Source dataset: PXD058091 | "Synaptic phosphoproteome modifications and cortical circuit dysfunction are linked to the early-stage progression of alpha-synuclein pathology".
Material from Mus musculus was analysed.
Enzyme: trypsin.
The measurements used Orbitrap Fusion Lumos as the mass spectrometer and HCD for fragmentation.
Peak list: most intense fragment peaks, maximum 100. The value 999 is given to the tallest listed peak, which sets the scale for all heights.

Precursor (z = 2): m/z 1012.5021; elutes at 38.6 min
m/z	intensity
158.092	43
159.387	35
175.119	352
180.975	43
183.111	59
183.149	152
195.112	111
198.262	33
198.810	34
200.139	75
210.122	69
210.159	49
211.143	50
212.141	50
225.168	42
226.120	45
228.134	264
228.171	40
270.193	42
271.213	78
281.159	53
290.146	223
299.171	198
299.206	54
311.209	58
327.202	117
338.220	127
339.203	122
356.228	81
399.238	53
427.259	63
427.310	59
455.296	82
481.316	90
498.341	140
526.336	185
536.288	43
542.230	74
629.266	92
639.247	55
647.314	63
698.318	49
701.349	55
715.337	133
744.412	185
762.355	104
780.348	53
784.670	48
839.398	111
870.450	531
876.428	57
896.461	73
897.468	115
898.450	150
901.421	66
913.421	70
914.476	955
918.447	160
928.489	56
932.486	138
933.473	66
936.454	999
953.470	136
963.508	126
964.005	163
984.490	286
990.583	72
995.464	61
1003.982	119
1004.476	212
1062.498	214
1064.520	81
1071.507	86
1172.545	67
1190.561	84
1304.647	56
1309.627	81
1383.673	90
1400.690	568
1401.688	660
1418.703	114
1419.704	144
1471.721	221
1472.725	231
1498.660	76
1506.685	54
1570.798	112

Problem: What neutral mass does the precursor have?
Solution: Multiplying (m/z − 1.00728) by 2 gives a neutral mass of 2022.990 Da.

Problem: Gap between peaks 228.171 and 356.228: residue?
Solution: The gap comes to 128.057. The residue that fits is glutamine (Q), residue mass 128.059.

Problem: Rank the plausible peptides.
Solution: KVQVAPLQGS(ph)PPLSHDDR - confident

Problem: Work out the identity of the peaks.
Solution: y1-NH3+ = 158.09, y1+ = 175.12, b2-H2O+ = 210.16, b2-NH3+ = 211.14, b2+ = 228.17, y2+ = 290.15, internal QVA = 299.17, internal VQV = 327.20, b3-H2O+ = 338.22, b3-NH3+ = 339.20, b3+ = 356.23, b4+ = 455.30, a5+ = 498.34, b5+ = 526.34, y4+ = 542.23, y5+ = 629.27, internal PPLSHD = 647.31, y7+ = 839.40, y8-H2O+ = 918.45, y8+ = 936.45, precursor-H3PO4++ = 963.51, precursor-H3PO4++ M+1 = 964.01, precursor-NH3++ = 1003.98, precursor-NH3++ M+1 = 1004.48, y10-H3PO4+ = 1062.50, y11-H3PO4+ = 1190.56, y13-H3PO4+ = 1400.69, y13-H3PO4+ M+1 = 1401.69, y14-H3PO4+ = 1471.72, y14-H3PO4+ M+1 = 1472.73, y13+ = 1498.66, y15-H3PO4+ = 1570.80
Looks chimeric with: RIEGSGDQIDTYELSGGAR [z=2] - b2+ = 270.19, b7+ = 715.34, y9+ = 953.47, b10+ = 1071.51, b11+ = 1172.55, y12+ = 1309.63